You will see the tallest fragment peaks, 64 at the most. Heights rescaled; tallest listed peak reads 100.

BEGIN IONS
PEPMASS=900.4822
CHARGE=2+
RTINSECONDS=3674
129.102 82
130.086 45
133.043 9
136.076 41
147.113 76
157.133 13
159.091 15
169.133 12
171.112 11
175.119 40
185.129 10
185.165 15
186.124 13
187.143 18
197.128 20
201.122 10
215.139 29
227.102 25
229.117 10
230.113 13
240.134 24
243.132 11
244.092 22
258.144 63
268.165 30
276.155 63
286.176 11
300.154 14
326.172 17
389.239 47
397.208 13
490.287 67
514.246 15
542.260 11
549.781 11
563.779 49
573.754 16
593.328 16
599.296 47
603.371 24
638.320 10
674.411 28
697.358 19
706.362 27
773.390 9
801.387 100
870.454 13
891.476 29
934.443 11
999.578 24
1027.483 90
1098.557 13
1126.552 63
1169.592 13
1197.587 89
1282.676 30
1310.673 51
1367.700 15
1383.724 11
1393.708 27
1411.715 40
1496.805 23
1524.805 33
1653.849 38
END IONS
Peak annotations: 147.11 = y(1) +K, 276.16 = y(2) +E, 389.24 = y(3) +L, 490.29 = y(4) +T, 603.37 = y(5) +L, 674.41 = y(6) +A, 999.58 = y(9) +PEV, 638.32 = b(6), 801.39 = b(7) +Y, 1027.48 = b(9) +PE, 514.25 = b(9)(2+), 1126.55 = b(10) +V, 563.78 = b(10)(2+), 1197.59 = b(11) +A, 599.30 = b(11)(2+), 1310.67 = b(12) +L, 1411.72 = b(13) +T, 706.36 = b(13)(2+), 1524.81 = b(14) +L, 1653.85 = b(15) +E, 129.10 = y(1)-18, 130.09 = y(1)-17, 258.14 = y(2)-18, 1393.71 = b(13)-18, 697.36 = b(13)-18(2+), 268.17 = a(3), 773.39 = a(7), 1098.56 = a(10), 1169.59 = a(11), 1282.68 = a(12), 1383.72 = a(13), 1496.81 = a(14), 891.48 = prec-18(2+), 157.13 = int(AL-28), 171.11 = int(VA), 185.13 = int(AL), 187.14 = int(LT-28), 197.13 = int(LT-18), 201.12 = int(EV-28), 215.14 = int(LT), 227.10 = int(PE), 229.12 = int(EV), 243.13 = int(LE), 286.18 = int(ALT), 300.15 = int(EVA), 326.17 = int(PEV), 397.21 = int(PEVA), 136.08 = Y immonium
Match: [Gln->pyro-Glu]-QALREGYPEVALTLEK, 0.99
Error: +1.9 ppm; Matched intensity: 86%; Bond coverage: 9 of 15; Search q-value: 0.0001; Order not fixed by the main ion series: Q1-G6, P8-E9

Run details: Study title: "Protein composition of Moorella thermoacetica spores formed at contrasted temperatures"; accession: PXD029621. Species: Moorella thermoacetica ATCC 39073. Proteolysis was carried out with trypsin. Instrument: Exactive Plus; fragmentation: HCD.